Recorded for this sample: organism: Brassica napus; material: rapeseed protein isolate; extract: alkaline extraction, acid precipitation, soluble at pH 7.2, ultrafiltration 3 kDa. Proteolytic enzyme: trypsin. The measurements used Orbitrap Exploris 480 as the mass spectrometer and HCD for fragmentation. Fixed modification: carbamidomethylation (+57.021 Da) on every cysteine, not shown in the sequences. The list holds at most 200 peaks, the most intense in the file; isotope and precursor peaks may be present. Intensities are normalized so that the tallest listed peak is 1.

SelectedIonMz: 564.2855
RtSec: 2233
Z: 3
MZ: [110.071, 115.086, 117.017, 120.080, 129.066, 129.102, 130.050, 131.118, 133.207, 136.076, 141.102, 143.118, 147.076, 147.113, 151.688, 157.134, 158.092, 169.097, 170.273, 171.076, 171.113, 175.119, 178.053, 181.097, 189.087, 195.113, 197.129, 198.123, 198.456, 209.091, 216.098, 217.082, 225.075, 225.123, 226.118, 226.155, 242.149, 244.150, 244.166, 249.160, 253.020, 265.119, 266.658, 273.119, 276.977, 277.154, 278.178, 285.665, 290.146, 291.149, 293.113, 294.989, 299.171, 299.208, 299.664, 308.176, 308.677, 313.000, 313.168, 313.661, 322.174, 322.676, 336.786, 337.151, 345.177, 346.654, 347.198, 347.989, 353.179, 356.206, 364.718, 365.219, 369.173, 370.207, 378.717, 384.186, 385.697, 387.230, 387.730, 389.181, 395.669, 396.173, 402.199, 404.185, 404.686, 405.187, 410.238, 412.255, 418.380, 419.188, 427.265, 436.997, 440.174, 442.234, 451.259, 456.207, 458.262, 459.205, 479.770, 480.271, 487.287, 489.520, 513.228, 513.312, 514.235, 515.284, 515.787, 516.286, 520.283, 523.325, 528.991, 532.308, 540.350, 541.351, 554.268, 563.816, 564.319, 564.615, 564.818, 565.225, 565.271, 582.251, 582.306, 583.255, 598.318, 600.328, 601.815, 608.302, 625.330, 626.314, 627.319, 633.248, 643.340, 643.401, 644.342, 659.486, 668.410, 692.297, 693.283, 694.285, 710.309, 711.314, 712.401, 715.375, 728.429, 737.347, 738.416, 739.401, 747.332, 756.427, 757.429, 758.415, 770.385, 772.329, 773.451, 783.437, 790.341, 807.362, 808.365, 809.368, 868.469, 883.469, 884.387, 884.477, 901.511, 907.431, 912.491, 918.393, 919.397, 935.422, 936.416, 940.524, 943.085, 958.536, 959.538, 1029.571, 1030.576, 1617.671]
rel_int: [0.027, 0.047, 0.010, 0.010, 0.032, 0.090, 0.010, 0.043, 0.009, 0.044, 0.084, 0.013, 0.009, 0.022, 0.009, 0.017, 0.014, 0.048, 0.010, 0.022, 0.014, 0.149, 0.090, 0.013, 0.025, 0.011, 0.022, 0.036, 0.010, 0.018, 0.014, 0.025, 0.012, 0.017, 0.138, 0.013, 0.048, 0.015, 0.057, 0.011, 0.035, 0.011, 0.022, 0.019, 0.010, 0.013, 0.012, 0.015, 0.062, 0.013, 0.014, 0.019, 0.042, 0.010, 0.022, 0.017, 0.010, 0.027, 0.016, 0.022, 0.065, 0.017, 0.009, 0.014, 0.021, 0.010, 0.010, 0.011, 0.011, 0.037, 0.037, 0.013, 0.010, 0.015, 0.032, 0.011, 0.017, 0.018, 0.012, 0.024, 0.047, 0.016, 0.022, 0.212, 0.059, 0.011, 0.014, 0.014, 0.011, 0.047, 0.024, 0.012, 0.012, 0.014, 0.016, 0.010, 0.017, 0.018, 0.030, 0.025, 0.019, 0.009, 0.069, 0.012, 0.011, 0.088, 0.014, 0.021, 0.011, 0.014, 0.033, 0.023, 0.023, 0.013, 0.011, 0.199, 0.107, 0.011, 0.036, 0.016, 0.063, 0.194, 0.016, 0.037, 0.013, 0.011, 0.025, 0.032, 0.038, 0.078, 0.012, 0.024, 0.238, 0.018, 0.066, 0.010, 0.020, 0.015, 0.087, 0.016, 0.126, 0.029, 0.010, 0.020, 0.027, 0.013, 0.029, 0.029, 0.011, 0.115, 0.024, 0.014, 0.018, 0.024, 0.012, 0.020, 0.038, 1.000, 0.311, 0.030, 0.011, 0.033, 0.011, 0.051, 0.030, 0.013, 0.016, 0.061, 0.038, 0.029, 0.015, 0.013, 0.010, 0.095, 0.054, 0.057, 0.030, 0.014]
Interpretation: TDKGLQLQPQYEDR
Conf.: 0.99
Elemental formula: C72H115N21O26; Mass error: +1.5 ppm; Explained intensity: 61%; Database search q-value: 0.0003
Fragment annotation:
175.119	y1
290.146	y2
419.188	y3
582.251	y4
710.309	y5
807.362	y6
404.185	y6²⁺
935.422	y7
217.082	b2
345.177	b3
402.199	b4
515.284	b5
643.340	b6
322.174	b6²⁺
756.427	b7
378.717	b7²⁺
884.477	b8
158.092	y1-NH3
273.119	y2-NH3
692.297	y5-H2O
693.283	y5-NH3
346.654	y5-H2O²⁺
790.341	y6-NH3
395.669	y6-NH3²⁺
918.393	y7-NH3
459.205	y7-H2O²⁺
384.186	b4-H2O
625.330	b6-H2O
626.314	b6-NH3
313.168	b6-H2O²⁺
313.661	b6-NH3²⁺
738.416	b7-H2O
739.401	b7-NH3
370.207	b7-NH3²⁺
189.087	a2
487.287	a5
728.429	a7
143.118	GL-CO internal
171.113	GL internal
198.123	QP-CO internal
226.118	QP internal
242.149	LQ internal
265.119	YE-CO internal
293.113	YE internal
299.171	GLQ internal
299.208	KGL internal
389.181	PQY internal
412.255	GLQL internal
427.265	KGLQ internal
633.248	PQYED internal
136.076	imm(Y)
291.149	y2 13C
322.676	b6²⁺ 13C
396.173	y6-NH3²⁺ 13C
404.686	y6²⁺ 13C
405.187	y6²⁺ 13C2
516.286	b5 13C
583.255	y4 13C
627.319	b6-NH3 13C
644.342	b6 13C
694.285	y5-NH3 13C
711.314	y5 13C
757.429	b7 13C
808.365	y6 13C
809.368	y6 13C2
919.397	y7-NH3 13C